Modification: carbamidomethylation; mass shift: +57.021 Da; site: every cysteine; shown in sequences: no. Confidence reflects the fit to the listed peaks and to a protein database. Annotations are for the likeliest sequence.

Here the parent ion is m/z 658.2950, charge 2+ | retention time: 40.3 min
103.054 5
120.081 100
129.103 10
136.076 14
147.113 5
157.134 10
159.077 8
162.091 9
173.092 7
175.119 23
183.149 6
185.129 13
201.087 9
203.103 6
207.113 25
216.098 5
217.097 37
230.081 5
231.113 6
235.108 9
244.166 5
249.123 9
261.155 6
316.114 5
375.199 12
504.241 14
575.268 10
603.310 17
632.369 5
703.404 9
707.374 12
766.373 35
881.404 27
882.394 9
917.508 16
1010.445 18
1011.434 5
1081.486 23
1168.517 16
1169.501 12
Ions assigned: y1 +R = 175.119; y3 +AE = 375.199; y4 +E = 504.241; y5 +V = 603.310; y6 +Y = 766.373; y7 +D = 881.404; y8 +E = 1010.445; y9 +A = 1081.486; y10 +S = 1168.517; b2 +FS = 235.108; b2-H2O = 217.097; a2 = 207.113; internal-SA = 159.077; internal-AE-CO = 173.092; internal-AE = 201.087; internal-AED = 316.114; imm(F) = 120.081; imm(Y) = 136.076
ID: FSAEDYVEAER
How sure: 0.99
PTMs: none; Calculated mass: 1314.5728 Da; Precursor error: +2.0 ppm; Share of listed intensity explained: 69%; Backbone bonds with an ion: 9 of 10; From protein: Treponemal membrane protein (TPE_0311, S5ZJS7); Protein positions: 154-164; Measured neutral mass: 1314.575 Da

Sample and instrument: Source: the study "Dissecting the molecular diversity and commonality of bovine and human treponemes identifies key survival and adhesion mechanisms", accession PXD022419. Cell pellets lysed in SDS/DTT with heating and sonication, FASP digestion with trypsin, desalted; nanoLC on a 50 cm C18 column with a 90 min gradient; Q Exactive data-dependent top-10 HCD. The peptides come from proteins digested with trypsin. Measurements were performed with Q Exactive as the instrument.